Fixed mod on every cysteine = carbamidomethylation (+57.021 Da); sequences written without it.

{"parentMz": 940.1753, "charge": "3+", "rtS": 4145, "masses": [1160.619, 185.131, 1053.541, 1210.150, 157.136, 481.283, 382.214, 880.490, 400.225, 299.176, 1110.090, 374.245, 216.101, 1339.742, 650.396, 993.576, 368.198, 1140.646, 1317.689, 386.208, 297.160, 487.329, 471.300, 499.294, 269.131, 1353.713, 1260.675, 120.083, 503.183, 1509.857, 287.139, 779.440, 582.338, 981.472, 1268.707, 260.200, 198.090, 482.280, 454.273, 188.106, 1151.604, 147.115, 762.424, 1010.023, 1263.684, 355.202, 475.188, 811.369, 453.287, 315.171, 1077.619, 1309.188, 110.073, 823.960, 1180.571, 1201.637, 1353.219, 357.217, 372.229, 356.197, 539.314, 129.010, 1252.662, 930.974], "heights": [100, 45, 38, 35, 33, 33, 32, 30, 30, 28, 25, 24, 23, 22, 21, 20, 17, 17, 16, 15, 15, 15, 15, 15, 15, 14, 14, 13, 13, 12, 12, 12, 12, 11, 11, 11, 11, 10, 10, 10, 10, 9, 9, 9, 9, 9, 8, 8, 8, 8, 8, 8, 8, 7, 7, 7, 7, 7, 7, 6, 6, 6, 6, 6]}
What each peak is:
- 147.115: y1
- 260.200: y2
- 374.245: y3
- 487.329: y4
- 650.396: y5
- 779.440: y6
- 880.490: y7
- 993.576: y8
- 1140.646: y9
- 1268.707: y10
- 1339.742: y11
- 1509.857: y13
- 823.960: y14++
- 1010.023: y17++
- 1053.541: y18++
- 1110.090: y19++
- 1160.619: y20++
- 1210.150: y21++
- 1260.675: y22++
- 1317.689: y23++
- 1353.219: y24++
- 185.131: b2
- 299.176: b3
- 400.225: b4
- 499.294: b5
- 357.217: y3-NH3
- 1151.604: y20-H2O++
- 1201.637: y21-NH3++
- 1309.188: y23-NH3++
- 382.214: b4-H2O
- 481.283: b5-H2O
- 582.338: b6-H2O
- 157.136: a2
- 372.229: a4
- 471.300: a5
- 188.106: NT-CO internal
- 198.090: NT-H2O internal
- 216.101: NT internal
- 269.131: ANT-H2O internal
- 287.139: ANT internal
- 297.160: NTV-H2O internal
- 315.171: NTV internal
- 386.208: ANTV internal
- 110.073: H immonium
- 120.083: F immonium
- 1353.713: y24++ isotope
Peptide call: IANTVTLSNEEHGIAQFLTEYLNLK (99%)
Mass error: +17.4 ppm
Share of listed intensity explained: 85%
Bonds covered: 21 of 24
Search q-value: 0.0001
Protein's organism: Brochothrix thermosphacta
Residues the ladder does not order: N9-E11, G13-I14

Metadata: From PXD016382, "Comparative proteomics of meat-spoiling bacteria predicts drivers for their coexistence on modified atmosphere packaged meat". Protease: trypsin. The mass spectrometer used was Q Exactive HF-X, with HCD as the fragmentation method.